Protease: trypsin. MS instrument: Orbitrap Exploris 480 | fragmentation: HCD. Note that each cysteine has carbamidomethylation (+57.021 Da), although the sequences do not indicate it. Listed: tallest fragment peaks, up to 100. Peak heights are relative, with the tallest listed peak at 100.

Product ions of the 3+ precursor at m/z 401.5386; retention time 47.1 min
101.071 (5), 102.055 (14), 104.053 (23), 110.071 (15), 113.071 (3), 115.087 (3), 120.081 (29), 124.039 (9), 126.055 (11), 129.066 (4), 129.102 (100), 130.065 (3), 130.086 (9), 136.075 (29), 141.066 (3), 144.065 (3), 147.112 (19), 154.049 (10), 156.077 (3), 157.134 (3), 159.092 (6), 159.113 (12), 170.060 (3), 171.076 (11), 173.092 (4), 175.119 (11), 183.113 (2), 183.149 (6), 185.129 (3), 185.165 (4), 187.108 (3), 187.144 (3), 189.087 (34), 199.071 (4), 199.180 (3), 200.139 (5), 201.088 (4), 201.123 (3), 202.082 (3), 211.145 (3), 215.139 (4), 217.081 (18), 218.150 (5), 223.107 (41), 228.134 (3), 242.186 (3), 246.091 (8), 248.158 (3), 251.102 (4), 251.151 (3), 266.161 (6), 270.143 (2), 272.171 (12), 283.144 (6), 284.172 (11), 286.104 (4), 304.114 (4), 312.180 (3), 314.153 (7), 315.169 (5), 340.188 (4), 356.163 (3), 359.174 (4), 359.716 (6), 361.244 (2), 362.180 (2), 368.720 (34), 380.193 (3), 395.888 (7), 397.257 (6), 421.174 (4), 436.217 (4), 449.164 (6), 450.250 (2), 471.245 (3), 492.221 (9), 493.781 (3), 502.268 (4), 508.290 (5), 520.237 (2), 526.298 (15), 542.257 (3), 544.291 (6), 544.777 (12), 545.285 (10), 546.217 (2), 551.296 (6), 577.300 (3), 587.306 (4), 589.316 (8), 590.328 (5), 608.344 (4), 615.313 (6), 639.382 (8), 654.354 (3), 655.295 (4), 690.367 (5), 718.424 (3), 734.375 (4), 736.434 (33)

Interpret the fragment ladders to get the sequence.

Neutral precursor mass: 1201.594 Da, from m/z 401.5386 at charge 3+.

Starting from water plus a proton (19.018), the y series reads from the C-terminus:
y1 147.112: +128.094 = K
y2 284.172: +137.060 = H
y3 397.257: +113.085 = L/I
y4 526.298: +129.041 = E
y5 639.382: +113.084 = L/I
y6 736.434: +97.052 = P
From the end of the y ladder to the whole peptide (MH+): 466.17 = an unread stretch

b ladder (N-terminus first), start = proton (1.007):
b2 217.081: +216.074 = tentatively D + T, or E + S, order unknown
b3 304.114: +87.033 = S

Joining the ladders at b 304.114 and y 736.434: 163.06 = Y

Result: (216.074 Da)SYPLELHK, incomplete where a mass is shown. L stands for leucine or isoleucine, which have the same mass.

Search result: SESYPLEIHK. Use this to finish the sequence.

The gap of 216.074 is SE, calculated 216.075.
Whole peptide: calculated 1201.598 Da, measured 1201.594.

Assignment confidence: very high
Fragment ions: 102.055 is immonium E | 110.071 is immonium H | 129.102 is y1-H2O+ | 130.086 is y1-NH3+ | 136.075 is immonium Y | 147.112 is y1+ | 189.087 is a2+ | 199.071 is b2-H2O+ | 217.081 is b2+ | 266.161 is y2-H2O+ | 284.172 is y2+ | 286.104 is b3-H2O+ | 304.114 is b3+ | 340.188 is PLE internal | 359.716 is y6-H2O++ | 362.180 is EIH-H2O internal | 368.720 is y6++ | 380.193 is EIH internal | 397.257 is y3+ | 449.164 is b4-H2O+ | 450.250 is y7++ | 508.290 is y4-H2O+ | 526.298 is y4+ | 546.217 is b5-H2O+ | 590.328 is PLEIH internal | 639.382 is y5+ | 718.424 is y6-H2O+ | 736.434 is y6+